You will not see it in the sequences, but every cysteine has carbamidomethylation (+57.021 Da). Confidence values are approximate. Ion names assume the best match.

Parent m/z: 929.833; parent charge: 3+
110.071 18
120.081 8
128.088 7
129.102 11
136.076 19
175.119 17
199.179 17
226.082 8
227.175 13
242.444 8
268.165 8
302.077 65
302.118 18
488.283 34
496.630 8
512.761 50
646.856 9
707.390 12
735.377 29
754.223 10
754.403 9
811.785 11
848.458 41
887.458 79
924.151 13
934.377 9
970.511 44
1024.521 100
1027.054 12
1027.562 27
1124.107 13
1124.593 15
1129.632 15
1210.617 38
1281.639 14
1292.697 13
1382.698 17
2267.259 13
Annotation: 110.071 H immonium, 136.076 Y immonium, 175.119 y1, 199.179 a2, 227.175 b2, 488.283 y4, 512.761 y9++, 646.856 b12++, 735.377 b7, 848.458 b8, 887.458 y8, 924.151 precursor-NH3+++, 970.511 y18++, 1024.521 y9, 1027.054 y19++, 1027.562 b20-NH3++, 1124.107 y21++, 1129.632 b11, 1210.617 y11, 1281.639 y12, 1292.697 b12, 1382.698 y13
Rank 1: ILENAGHLPLAYITASVHGLNDIAER
Conf.: 0.99
Calculated monoisotopic mass: 2786.4715 Da | Explained intensity: 74% | Cleavages seen: 13 of 25

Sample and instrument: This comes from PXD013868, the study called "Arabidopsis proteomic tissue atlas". Source species: Arabidopsis thaliana. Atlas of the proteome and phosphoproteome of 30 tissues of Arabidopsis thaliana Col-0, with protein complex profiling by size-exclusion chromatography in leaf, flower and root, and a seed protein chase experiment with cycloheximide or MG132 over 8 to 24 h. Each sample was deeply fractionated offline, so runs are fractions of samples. The sample: strain: Columbia-0; genotype: wild type. Cleavage enzyme: trypsin. Which instrument and fragmentation? Q Exactive HF and HCD.